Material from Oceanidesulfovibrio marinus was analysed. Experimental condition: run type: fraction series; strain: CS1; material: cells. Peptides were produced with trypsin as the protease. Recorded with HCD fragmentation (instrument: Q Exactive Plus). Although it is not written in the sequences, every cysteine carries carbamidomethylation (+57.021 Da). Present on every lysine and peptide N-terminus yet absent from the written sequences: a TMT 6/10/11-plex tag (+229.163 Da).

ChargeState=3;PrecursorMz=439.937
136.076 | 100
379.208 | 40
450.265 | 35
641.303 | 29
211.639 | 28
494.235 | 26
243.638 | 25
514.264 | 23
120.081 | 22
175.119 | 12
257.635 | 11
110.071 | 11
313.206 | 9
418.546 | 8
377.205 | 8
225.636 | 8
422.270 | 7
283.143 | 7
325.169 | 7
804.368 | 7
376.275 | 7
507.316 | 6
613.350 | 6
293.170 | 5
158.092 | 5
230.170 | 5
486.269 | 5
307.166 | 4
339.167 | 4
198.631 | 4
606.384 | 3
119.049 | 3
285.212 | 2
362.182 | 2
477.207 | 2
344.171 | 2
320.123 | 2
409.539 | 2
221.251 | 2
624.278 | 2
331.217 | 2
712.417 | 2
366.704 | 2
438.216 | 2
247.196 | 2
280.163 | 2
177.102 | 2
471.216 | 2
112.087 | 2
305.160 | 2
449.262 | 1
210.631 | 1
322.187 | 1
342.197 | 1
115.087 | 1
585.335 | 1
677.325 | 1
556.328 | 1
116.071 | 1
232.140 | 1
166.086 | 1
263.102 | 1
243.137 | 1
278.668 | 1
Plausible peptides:
1) TPQGVVMK (90%)
Modifications: only the fixed ones
Calculated monoisotopic mass: 1316.7892 Da
Protein: Uncharacterized protein (DQK91_05520, A0A6P1ZLS7)
Position in protein: 12-19
Species: Oceanidesulfovibrio marinus
Annotated peaks:
376.275  y1
507.316  y2
613.350  b4
230.170  cleaved tag
606.384  y3
331.217  b1
712.417  b5
556.328  b3